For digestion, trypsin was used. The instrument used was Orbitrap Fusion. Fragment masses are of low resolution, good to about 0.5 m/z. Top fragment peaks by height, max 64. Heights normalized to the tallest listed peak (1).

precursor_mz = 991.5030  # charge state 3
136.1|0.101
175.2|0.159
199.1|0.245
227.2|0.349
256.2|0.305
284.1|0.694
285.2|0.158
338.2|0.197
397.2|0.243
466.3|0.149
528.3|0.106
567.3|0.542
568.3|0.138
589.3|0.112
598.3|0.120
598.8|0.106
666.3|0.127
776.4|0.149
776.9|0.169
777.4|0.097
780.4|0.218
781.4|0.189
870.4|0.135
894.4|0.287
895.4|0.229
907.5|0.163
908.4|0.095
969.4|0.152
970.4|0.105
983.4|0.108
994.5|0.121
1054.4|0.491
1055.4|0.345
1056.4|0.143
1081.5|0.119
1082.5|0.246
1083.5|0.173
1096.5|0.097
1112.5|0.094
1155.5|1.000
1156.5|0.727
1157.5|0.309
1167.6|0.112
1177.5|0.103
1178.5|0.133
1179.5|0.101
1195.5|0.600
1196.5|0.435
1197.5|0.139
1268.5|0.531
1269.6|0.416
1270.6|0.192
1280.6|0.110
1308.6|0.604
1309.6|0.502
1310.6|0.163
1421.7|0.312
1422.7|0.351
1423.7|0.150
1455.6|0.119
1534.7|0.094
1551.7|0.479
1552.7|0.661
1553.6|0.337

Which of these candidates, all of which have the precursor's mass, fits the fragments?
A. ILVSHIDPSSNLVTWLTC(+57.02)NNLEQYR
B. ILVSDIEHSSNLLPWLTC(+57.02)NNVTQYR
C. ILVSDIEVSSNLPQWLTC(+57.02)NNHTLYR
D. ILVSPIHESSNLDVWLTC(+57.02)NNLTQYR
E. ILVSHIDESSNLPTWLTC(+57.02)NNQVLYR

B

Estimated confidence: 0.99
Ion assignments: y(9) at 1155.5, y(9) 13C at 1156.5, y(4)++ at 284.1, b(12) at 1308.6, b(11) at 1195.5, y(4) at 567.3, y(10) at 1268.5, b(12) 13C at 1309.6, y(8) at 1054.4, y(12) at 1551.7, b(11) 13C at 1196.5, y(10) 13C at 1269.6, b(2) at 227.2, y(8) 13C at 1055.4, b(13) at 1421.7, y(7) at 894.4, a(2) at 199.1, y(6) at 780.4, y(2) at 338.2, b(8) at 907.5, y(1) at 175.2, y(12)++ at 776.4, y(3) at 466.3, y(4) 13C at 568.3, b(11)-NH3 at 1178.5, y(5) at 666.3, b(9) at 994.5, b(11)++ at 598.3, b(10) at 1081.5, a(11) at 1167.6, y(21)++ at 1280.6, b(5) at 528.3, b(11)-H2O at 1177.5, immonium Y at 136.1, b(11)-NH3 13C at 1179.5, b(8) 13C at 908.4, y(12)-NH3 at 1534.7